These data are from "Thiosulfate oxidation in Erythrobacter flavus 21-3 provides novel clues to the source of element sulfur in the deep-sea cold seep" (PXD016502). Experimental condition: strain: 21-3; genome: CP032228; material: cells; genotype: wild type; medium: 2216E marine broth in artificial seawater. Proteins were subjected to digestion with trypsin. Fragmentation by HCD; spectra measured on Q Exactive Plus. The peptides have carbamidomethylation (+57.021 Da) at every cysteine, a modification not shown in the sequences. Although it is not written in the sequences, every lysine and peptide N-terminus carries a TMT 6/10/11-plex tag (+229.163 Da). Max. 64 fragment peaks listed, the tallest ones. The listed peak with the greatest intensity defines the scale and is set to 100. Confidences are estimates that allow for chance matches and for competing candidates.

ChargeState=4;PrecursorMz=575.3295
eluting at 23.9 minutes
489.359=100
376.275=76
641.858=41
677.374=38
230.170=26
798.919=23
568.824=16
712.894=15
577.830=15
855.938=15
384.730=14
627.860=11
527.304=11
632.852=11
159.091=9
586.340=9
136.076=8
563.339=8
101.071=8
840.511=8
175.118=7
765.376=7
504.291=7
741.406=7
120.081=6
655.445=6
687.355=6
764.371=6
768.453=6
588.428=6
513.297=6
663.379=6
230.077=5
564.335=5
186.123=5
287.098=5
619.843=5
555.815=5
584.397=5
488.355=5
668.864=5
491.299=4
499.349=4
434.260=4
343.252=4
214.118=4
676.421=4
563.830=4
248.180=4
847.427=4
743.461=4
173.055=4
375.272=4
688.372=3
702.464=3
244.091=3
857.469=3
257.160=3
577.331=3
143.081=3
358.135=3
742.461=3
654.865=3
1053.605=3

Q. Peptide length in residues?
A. 17 residues long.

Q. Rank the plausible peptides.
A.
* LRPGDVWTQAAGDNVLK (prob. 0.99)

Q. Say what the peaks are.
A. 489.36 y2 | 376.28 y1 | 641.86 b9++ | 677.37 b10++ | 230.17 cleaved tag | 798.92 b13++ | 568.82 b8-H2O++ | 712.89 b11++ | 577.83 b8++ | 855.94 b14++ | 384.73 b5++ | 527.30 b7++ | 632.85 b9-H2O++ | 159.09 immonium W | 101.07 immonium Q | 741.41 b12++ | 768.45 b5 | 588.43 y3 | 230.08 DN internal | 186.12 NV-CO internal | 287.10 GDN internal | 668.86 b10-NH3++ | 499.35 b2 | 434.26 b6++ | 343.25 b1 | 214.12 NV internal | 847.43 b14-NH3++ | 173.06 GD internal | 702.46 y4 | 244.09 AGD internal | 143.08 AA internal | 358.14 AGDN internal | 1053.61 b7

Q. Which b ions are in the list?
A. b1, b2, b5, b6, b7, b8, b9, b10, b11, b12, b13 and b14.

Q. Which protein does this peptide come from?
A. Outer membrane protein assembly factor BamA (bamA, A0A3T1CHV0), residues 81 to 97.

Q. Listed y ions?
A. y1, y2, y3 and y4.

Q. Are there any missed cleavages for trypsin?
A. Missed cleavages: none.